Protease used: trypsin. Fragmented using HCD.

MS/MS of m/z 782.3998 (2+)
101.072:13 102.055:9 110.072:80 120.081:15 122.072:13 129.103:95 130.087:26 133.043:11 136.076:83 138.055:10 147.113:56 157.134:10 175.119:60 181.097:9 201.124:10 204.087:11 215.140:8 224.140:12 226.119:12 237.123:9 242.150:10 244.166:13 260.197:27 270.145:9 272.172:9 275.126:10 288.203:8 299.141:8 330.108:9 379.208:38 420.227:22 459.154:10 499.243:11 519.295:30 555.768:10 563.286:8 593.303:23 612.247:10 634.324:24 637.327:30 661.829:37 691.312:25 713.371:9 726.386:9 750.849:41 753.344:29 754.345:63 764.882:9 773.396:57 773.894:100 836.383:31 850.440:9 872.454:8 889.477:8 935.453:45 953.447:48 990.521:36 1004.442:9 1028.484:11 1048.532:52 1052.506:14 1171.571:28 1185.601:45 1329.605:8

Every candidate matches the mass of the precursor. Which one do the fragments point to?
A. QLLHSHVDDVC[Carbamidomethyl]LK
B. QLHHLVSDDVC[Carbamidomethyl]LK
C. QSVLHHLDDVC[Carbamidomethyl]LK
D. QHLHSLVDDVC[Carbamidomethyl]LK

B, that is, QLHHLVSDDVC[Carbamidomethyl]LK.

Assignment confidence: 0.99
Ions assigned: 147.113 y1, 260.197 y2, 420.227 y3, 519.295 y4, 634.324 y5, 836.383 y7, 935.453 y8, 1048.532 y9, 1185.601 y10, 593.303 y10 2+, 661.829 y11 2+, 242.150 b2, 379.208 b3, 129.103 y1-H2O, 130.087 y1-NH3, 224.140 b2-H2O, 499.243 b4-NH3, 1028.484 b9-NH3, 101.072 a1, 773.396 prec-H2O 2+, 773.894 prec-NH3 2+, 275.126 int. HH, 110.072 immonium H, 133.043 immonium C(cam)